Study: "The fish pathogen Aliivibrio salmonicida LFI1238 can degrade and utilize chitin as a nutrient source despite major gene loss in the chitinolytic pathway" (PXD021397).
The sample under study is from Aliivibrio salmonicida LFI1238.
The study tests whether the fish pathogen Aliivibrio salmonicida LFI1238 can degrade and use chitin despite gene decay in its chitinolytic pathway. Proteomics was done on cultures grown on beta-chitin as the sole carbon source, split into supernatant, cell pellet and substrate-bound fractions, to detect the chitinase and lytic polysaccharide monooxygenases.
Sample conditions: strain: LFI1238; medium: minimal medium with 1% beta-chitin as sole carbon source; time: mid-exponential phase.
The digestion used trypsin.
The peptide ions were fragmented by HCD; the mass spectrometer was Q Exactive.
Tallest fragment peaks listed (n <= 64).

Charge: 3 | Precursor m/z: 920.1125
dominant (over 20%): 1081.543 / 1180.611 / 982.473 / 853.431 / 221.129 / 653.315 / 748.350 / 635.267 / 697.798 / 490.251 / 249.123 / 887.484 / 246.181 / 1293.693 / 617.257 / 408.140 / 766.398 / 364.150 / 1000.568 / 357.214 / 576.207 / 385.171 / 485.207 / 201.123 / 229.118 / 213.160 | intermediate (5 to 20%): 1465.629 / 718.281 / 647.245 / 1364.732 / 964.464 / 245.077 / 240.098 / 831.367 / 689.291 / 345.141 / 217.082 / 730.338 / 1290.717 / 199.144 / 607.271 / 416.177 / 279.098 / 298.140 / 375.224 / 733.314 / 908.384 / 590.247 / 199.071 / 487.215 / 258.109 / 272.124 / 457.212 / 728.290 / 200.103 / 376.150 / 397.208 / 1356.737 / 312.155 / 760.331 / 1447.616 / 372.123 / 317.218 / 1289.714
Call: TFDN(+0.98)GVIC(+57.02)ASEQAAIVVESIYDEVK
Confidence: 95%
PTMs: deamidation on N4 and carbamidomethylation on C8
Chemical formula: C120H188N28O44S
Theoretical neutral mass: 2757.3055 Da
Error: +3.7 ppm
Matched intensity: 73%
Bonds covered: 16 of 24
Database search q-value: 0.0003
From protein: Aldehyde-alcohol dehydrogenase (adhE, B6ENP6)
Protein positions: 239-263
Organism: Aliivibrio salmonicida
Neutral mass: 2757.316 Da
Peak annotations: 199.071 [int. SE-H2O] | 199.144 [int. VV] | 200.103 [int. QA] | 201.123 [int. SI] | 213.160 [int. VI] | 217.082 [int. SE] | 221.129 [a(2)] | 229.118 [int. VE] | 240.098 [int. EQ-H2O] | 245.077 [int. DE] | 246.181 [y(2)] | 249.123 [b(2)] | 258.109 [int. EQ] | 272.124 [int. N(+0.98)GV] | 279.098 [int. YD] | 345.141 [int. SEQ] | 357.214 [y(3)-H2O] | 364.150 [b(3)] | 375.224 [y(3)] | 408.140 [int. YDE] | 416.177 [int. ASEQ] | 490.251 [y(4)] | 607.271 [a(6)] | 617.257 [b(6)-H2O] | 635.267 [b(6)] | 653.315 [y(5)] | 730.338 [b(7)-H2O] | 748.350 [b(7)] | 766.398 [y(6)] | 853.431 [y(7)] | 908.384 [b(8)] | 964.464 [y(8)-H2O] | 982.473 [y(8)] | 1081.543 [y(9)] | 1180.611 [y(10)] | 1293.693 [y(11)] | 1364.732 [y(12)] | 1447.616 [b(14)-H2O] | 1465.629 [b(14)]